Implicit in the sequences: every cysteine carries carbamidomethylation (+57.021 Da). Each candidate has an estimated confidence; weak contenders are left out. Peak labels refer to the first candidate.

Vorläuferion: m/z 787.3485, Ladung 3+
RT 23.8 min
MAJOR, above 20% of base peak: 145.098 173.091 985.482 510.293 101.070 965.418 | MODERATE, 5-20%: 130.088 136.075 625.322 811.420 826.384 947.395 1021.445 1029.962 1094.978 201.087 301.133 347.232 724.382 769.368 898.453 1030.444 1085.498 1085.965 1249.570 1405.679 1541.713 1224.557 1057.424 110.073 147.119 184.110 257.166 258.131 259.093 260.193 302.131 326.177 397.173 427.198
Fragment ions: y2 (260.193) | y3 (347.232) | y4 (510.293) | y5 (625.322) | y6 (724.382) | y7 (811.420) | y8 (898.453) | y9 (985.482) | y13 (1541.713) | y16^2+ (965.418) | y17^2+ (1029.962) | b2 (173.091) | b3 (302.131) | y1-17 (130.088) | y11-17 (1224.557) | y14-18^2+ (826.384) | y17-17^2+ (1021.445) | y18-17^2+ (1085.965) | a2 (145.098) | AE internal (201.087) | EE internal (259.093) | Imm-Q (101.070) | Imm-H (110.073) | Imm-Y (136.075)
Best match: TAEEMEQHYQQSSSVDYSLK
Reliability: very strong, 99%
PTMs: none | Chemical formula: C99H150N26O39S | Intensity explained: 74% | Backbone bonds with an ion: 12 of 19 | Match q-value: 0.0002 | Species: Cicer arietinum | Measured neutral mass: 2359.024 Da | Order taken from the database: T1-A2, M5-Q7, H8-Q11, L19-K20

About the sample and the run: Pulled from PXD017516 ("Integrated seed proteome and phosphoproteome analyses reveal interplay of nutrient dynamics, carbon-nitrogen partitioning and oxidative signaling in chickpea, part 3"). Sampled organism(s): Cicer arietinum. Sample conditions: material: seed; extract: TiO2 phosphopeptide enrichment. Protease: trypsin. The mass spectrometer used for acquisition was TripleTOF 6600.